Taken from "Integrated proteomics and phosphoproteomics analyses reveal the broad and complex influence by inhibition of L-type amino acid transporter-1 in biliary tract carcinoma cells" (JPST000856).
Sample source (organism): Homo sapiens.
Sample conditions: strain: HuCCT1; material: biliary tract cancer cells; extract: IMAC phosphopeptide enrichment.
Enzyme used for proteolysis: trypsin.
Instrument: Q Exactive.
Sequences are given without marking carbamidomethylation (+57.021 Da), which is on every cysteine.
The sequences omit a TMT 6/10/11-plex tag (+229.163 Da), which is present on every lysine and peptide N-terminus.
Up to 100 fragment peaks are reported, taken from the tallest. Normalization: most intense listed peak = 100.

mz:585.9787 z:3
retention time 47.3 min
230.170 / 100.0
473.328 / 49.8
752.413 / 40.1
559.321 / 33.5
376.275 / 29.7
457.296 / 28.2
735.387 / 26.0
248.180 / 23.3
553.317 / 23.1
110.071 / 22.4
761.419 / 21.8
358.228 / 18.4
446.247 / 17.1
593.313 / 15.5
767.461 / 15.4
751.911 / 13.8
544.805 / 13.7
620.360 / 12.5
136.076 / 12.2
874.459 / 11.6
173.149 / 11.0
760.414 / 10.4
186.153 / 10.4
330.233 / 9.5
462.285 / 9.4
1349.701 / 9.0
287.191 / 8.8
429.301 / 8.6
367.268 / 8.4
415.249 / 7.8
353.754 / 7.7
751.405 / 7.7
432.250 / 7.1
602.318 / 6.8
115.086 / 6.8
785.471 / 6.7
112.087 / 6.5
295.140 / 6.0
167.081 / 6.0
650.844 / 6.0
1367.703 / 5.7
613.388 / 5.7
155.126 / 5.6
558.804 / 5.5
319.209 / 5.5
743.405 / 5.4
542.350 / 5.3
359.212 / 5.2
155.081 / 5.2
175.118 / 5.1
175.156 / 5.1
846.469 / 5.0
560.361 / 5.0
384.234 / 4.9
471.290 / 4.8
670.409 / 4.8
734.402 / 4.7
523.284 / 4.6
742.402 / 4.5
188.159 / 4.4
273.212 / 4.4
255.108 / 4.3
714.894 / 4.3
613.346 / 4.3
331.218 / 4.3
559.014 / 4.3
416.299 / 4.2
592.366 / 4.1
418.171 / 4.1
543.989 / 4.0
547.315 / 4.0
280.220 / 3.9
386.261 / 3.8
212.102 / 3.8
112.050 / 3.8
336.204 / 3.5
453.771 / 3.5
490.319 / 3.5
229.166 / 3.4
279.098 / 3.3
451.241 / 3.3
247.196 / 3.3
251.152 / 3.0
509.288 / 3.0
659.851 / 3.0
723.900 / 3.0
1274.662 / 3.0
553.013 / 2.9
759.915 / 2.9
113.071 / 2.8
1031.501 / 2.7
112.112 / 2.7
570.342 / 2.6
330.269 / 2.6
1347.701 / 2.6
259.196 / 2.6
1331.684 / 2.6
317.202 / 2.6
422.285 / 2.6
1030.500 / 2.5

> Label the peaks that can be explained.
376.28 (y1) | 473.33 (y2) | 287.19 (b1) | 358.23 (b2) | 457.30 (b3) | 620.36 (b4) | 735.39 (b5) | 446.25 (b6++) | 523.28 (b8++) | 558.80 (b9++) | 542.35 (y3-H3PO4) | 613.39 (y4-H3PO4) | 670.41 (y5-H3PO4) | 767.46 (y6-H3PO4) | 384.23 (y6-H3PO4++) | 462.29 (y7-H3PO4++) | 874.46 (b6-NH3) | 593.31 (b10-H3PO4++) | 259.20 (a1) | 330.23 (a2) | 429.30 (a3) | 592.37 (a4) | 553.32 (parent-H3PO4+++) | 112.09 (imm. R-NH3) | 136.08 (imm. Y) | 230.17 (intact tag)

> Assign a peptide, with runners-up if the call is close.
GAVYDRPGAS(ph)PK (firm)

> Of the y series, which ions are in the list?
y1 and y2.

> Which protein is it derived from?
Nuclear pore complex protein Nup160 (NUP160, Q12769), residues 1148 to 1159.